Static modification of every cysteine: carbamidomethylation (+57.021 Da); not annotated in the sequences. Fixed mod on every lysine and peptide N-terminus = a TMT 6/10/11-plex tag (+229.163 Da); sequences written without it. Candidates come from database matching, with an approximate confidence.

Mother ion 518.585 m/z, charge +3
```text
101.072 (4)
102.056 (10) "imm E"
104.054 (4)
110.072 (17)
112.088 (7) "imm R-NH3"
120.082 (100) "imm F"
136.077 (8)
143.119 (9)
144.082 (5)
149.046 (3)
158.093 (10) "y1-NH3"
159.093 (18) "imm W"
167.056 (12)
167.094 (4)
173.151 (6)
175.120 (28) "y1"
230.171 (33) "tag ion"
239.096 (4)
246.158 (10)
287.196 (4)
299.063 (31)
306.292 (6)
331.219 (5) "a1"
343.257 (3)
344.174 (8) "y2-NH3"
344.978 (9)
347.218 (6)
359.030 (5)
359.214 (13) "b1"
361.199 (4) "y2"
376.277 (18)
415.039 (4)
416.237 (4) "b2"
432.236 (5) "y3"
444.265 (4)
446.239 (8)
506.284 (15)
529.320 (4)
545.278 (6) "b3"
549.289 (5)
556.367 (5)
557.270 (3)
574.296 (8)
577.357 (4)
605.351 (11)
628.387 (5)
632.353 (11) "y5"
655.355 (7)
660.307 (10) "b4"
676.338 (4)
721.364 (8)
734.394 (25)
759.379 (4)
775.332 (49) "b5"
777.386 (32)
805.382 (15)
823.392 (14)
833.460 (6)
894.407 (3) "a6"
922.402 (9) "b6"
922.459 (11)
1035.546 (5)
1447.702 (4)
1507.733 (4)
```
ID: EGEDDFLSAWR (99%)
Explained intensity: 46% | Bond coverage: 9 of 10 | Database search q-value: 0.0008 | Source protein: Chaperone protein HtpG (htpG, Q0K8D7) | Taxon: Cupriavidus necator | Precursor neutral mass: 1552.733 Da

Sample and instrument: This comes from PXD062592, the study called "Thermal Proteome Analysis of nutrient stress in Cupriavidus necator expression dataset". In terms of species, the sample is from Cupriavidus necator H16. Recorded for this sample: strain: H16; material: cells. The proteins had been digested by trypsin. Spectra from Q Exactive. Note that fragments of known charge are reported as if singly charged.